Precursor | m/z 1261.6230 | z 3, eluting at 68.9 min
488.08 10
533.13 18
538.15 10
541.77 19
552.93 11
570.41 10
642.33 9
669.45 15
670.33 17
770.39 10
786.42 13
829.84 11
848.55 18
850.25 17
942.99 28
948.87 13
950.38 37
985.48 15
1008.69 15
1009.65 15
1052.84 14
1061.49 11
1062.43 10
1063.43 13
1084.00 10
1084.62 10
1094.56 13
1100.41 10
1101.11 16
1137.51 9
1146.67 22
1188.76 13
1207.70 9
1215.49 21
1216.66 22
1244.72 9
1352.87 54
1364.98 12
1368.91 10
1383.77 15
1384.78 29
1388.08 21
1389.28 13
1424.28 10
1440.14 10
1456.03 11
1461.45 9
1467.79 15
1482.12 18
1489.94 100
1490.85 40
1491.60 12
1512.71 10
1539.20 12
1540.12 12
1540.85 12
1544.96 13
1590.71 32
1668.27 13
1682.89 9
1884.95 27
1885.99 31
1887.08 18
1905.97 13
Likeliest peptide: VFGNDATVGFAGSQGNFQLN[Deamidated]VFKPVMAHAC[Carbamidomethyl]LESIR (0.35); VFGNDATVGFAGSQGN[Deamidated]FQLNVFKPVMAHAC[Carbamidomethyl]LESIR (0.20); VFGNDATVGFAGSQGNFQ[Deamidated]LNVFKPVMAHAC[Carbamidomethyl]LESIR (0.20); other (0.25)
These differ only in where the modification sits.
Measured neutral mass: 3781.847 Da
Labelled peaks under the best match: 533.13 [b5]; 786.42 [b8-H2O]; 848.55 [y7]; 985.48 [y8]; 1008.69 [b10]; 1061.49 [b11-H2O]; 1063.43 [b21 2+]; 1084.62 [y30 3+]; 1216.66 [y21 2+]; 1352.87 [y24 2+]; 1383.77 [y12]; 1388.08 [y25 2+]; 1489.94 [y27 2+]; 1590.71 [y29 2+]

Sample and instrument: The sample derives from Cutibacterium granulosum DSM 20700. Proteins were subjected to digestion with trypsin. Spectra were recorded on Orbitrap Fusion Lumos using CID fragmentation. Fragment masses are of low resolution, good to about 0.5 m/z.